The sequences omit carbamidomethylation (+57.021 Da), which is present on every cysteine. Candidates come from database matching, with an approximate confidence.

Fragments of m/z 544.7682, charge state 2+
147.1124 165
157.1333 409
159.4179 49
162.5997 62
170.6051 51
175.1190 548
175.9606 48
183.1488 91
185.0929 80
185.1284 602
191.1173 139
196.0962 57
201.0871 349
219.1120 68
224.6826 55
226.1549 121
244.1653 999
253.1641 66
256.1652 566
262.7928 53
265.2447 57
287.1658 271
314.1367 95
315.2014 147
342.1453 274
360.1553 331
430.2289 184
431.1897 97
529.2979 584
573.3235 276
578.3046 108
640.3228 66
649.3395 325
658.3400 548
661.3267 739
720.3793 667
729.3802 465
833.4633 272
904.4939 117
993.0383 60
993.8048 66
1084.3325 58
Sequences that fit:
1. (pyro)-QTFAEVDAPK, probability 0.99
Mods: cyclisation to pyroglutamate on the N-terminus
Calculated monoisotopic mass: 1087.5186 Da
Precursor mass error: +3.0 ppm
Intensity explained: 38%
Bond coverage: 7 of 9
Protein match: BUD13 homolog (bud-13, P30640)
Taxon: Caenorhabditis elegans
Neutral mass: 1087.522 Da
Order not fixed by the main ion series: Q1-F3
Assigned peaks: y1 147.1124, y2 244.1653, y3 315.2014, y4 430.2289, y5 529.2979, y6 658.3400, y7 729.3802, b3 360.1553, b4 431.1897, y2-H2O 226.1549, b3-H2O 342.1453, a2 185.0929

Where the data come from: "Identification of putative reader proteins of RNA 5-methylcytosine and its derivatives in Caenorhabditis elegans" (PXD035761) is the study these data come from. The sample was obtained from Caenorhabditis elegans. Experimental condition: material: whole worm lysate, RNA bait pulldown; time: gravid adult; medium: NGM plates with E. coli HB101. The peptides come from proteins digested with trypsin. Instrument = Q Exactive. Fragment m/z values are singly charged equivalents where a charge could be assigned, and as recorded otherwise.